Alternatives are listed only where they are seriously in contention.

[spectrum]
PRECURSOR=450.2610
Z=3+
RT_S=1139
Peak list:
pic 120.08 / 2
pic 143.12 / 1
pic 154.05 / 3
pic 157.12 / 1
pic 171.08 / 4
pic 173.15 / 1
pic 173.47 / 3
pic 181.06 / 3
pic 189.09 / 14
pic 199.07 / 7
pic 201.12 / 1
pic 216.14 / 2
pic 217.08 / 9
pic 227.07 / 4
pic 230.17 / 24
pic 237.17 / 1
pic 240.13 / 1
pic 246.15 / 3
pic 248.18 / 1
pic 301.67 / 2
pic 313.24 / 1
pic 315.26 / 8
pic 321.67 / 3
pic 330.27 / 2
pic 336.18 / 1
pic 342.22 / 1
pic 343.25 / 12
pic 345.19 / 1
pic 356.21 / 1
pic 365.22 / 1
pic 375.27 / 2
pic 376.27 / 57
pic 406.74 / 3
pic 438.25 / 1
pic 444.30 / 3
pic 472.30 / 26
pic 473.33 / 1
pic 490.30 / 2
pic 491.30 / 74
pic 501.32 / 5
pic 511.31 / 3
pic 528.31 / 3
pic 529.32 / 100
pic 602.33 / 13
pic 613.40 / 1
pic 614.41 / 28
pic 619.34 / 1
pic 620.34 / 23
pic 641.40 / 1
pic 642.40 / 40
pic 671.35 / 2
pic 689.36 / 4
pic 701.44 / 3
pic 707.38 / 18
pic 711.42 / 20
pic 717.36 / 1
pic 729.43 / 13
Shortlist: {"(tmt)-IEGLSEDK(tmt)": "very high"}
Mass error: -2.9 ppm | Matched intensity: 90% | Bond coverage: 7 of 7 | Taxon: Chaetomium thermophilum | Observed mass: 1347.761 Da | Order not fixed by the main ion series: none
Ions assigned: {"b3": 529.32, "y2": 491.30, "y1": 376.27, "b4": 642.40, "a4": 614.41, "b2": 472.30, "whole tag": 230.17, "y3": 620.34, "b5-H2O": 711.42, "y4": 707.38, "internal SE-CO": 189.09, "y3-H2O": 602.33, "b5": 729.43, "b1": 343.25, "internal SE": 217.08, "a1": 315.26, "internal SE-H2O": 199.07, "a3": 501.32, "y4-H2O": 689.36, "b3-H2O": 511.31, "a5": 701.44, "y2^2": 246.15, "a2": 444.30, "y3-H2O^2": 301.67, "y4-H2O^2": 345.19, "y7^3": 336.18, "internal LS": 201.12}

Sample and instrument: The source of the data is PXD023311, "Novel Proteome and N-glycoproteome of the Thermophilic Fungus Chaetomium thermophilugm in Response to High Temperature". The material is from Thermochaetoides thermophila. The sample: strain: CGMCC 3.17990; material: mycelium; medium: CCM medium; time: 3 days growth; temperature: 30, 50 and 55 °C mixed in one TMT set; fraction: 7. The digesting enzyme was trypsin. Data were collected with HCD fragmentation on Q Exactive Plus.